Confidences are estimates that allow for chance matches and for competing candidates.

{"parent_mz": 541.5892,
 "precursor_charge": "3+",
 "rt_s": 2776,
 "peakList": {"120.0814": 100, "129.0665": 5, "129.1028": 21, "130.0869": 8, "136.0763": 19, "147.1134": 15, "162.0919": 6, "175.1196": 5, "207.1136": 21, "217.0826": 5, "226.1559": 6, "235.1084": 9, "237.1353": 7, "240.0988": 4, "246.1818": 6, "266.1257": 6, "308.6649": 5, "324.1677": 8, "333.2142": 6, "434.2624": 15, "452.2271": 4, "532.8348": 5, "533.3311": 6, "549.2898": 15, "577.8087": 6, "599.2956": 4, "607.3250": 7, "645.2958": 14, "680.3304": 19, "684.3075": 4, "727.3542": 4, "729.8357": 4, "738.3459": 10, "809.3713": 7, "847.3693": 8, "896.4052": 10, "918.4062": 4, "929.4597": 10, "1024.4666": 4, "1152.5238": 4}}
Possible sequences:
1. FSVHQQSEMDTSVK | 99%
Modified residues: none
Chemical formula: C68H107N19O25S
Mass error: +3.2 ppm
Matched intensity: 76%
Backbone bonds with an ion: 13 of 13
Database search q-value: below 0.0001
Protein match: Integrin alpha-V (ITGAV, P06756)
Organism: Homo sapiens
Stretches of unproven order: none
Explained peaks:
m/z 120.0814: Imm-F
m/z 129.1028: y1-H2O
m/z 130.0869: y1-NH3
m/z 147.1134: y1
m/z 207.1136: a2
m/z 217.0826: internal-SE
m/z 235.1084: b2
m/z 237.1353: internal-VH
m/z 246.1818: y2
m/z 266.1257: internal-HQ
m/z 324.1677: internal-SVH
m/z 333.2142: y3
m/z 434.2624: y4
m/z 452.2271: internal-SVHQ
m/z 549.2898: y5
m/z 599.2956: b5
m/z 645.2958: y11++
m/z 680.3304: y6
m/z 727.3542: b6
m/z 729.8357: y13-NH3++
m/z 738.3459: y13++
m/z 809.3713: y7
m/z 896.4052: y8
m/z 1024.4666: y9
m/z 1152.5238: y10

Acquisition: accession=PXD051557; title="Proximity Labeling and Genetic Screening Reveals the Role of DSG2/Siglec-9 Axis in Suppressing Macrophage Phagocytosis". The biological material was derived from Homo sapiens. Recorded for this sample: strain: A375 melanoma cell line; material: cells; extract: streptavidin enrichment of biotinylated proteins. Proteins were proteolysed with trypsin. Instrument used: Q Exactive. Fragmentation used: HCD.